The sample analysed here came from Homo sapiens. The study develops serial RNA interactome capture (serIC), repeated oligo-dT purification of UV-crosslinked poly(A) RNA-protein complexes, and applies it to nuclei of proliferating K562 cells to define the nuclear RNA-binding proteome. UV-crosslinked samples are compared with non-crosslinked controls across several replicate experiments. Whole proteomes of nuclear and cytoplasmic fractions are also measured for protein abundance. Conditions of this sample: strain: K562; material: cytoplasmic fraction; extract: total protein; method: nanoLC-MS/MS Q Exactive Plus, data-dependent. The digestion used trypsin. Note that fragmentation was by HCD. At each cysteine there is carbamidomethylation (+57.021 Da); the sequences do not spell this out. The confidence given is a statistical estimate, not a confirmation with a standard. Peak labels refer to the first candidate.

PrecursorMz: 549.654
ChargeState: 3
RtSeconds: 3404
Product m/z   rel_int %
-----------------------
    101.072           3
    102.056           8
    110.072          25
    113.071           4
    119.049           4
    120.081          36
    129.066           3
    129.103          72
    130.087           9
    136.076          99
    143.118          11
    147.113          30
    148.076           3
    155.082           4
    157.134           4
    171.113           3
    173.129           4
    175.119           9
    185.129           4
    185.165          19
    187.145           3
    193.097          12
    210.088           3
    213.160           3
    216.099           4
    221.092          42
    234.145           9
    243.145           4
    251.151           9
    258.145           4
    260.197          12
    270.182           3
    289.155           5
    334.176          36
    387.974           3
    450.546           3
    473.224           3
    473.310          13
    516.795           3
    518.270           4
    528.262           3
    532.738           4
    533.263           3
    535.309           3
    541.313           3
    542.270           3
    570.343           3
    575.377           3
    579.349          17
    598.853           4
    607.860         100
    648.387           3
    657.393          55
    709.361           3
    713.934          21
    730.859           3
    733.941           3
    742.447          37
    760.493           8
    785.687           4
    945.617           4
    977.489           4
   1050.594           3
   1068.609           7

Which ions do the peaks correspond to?
* 147.113 = y1 +K
* 260.197 = y2 +L
* 187.145 = y3^2 +L
* 575.377 = y5 +TT
* 760.493 = y7 +GK
* 945.617 = y9 +GK
* 473.310 = y9^2
* 579.349 = y11^2 +PN(deam)
* 607.860 = y12^2 +G
* 657.393 = y13^2 +V
* 713.934 = y14^2 +L
* 742.447 = y15^2 +G
* 221.092 = b2 +YG
* 334.176 = b3 +L
* 129.103 = y1-18
* 130.087 = y1-17
* 570.343 = y11-18^2
* 598.853 = y12-18^2
* 648.387 = y13-18^2
* 193.097 = a2
* 143.118 = int. GL-28
* 155.082 = int. GP
* 171.113 = int. GL
* 185.165 = int. LV-28
* 213.160 = int. LV
* 243.145 = int. GKG
* 270.182 = int. GLV
* 136.076 = immonium Y

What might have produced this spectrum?
* YGLVGPN(deam)GKGKTTLLK, 0.99

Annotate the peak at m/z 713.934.
Peak at m/z 713.934, assigned y14^2: the last 14 residues (LVGPNGKGKTTLLK), charge 2+.

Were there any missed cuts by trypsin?
After K9 and K11; 2 in total.

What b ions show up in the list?
b2 and b3.